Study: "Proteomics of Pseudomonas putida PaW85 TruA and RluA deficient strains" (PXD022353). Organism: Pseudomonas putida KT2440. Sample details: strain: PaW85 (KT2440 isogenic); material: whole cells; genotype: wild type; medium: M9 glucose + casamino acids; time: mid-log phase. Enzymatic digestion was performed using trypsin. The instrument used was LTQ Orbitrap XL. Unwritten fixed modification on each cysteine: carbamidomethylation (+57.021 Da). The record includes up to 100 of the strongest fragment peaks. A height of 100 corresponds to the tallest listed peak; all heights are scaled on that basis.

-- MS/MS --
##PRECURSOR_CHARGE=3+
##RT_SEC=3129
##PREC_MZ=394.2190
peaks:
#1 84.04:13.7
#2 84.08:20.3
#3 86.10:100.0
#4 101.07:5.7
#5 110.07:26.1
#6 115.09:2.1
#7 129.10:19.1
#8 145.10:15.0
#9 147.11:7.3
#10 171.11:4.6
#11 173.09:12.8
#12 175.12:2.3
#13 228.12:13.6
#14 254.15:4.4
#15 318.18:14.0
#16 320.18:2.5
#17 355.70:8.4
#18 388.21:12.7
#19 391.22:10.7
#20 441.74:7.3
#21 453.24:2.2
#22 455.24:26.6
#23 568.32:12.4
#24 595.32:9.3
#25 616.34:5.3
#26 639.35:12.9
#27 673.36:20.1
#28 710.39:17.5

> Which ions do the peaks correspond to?
147.11: y1 +K
318.18: y3 +GN
455.24: y4 +H
228.12: y4(2+)
568.32: y5 +I
639.35: y6 +A
320.18: y6(2+)
710.39: y7 +A
355.70: y7(2+)
391.22: y8(2+) +A
441.74: y9(2+) +T
129.10: y1-H2O
453.24: b5-H2O
595.32: b7-H2O
101.07: a1
388.21: p-H2O(3+)
145.10: internal TA-CO
171.11: internal GL
173.09: internal TA
84.04: imm(Q-NH3)
84.08: imm(K-NH3)
86.10: imm(L/I)
110.07: imm(H)

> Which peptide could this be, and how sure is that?
QGLTAAAIHGNK (prob. 0.99)

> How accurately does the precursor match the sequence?
From the calculated m/z, 394.2193, an error of -0.7 ppm follows.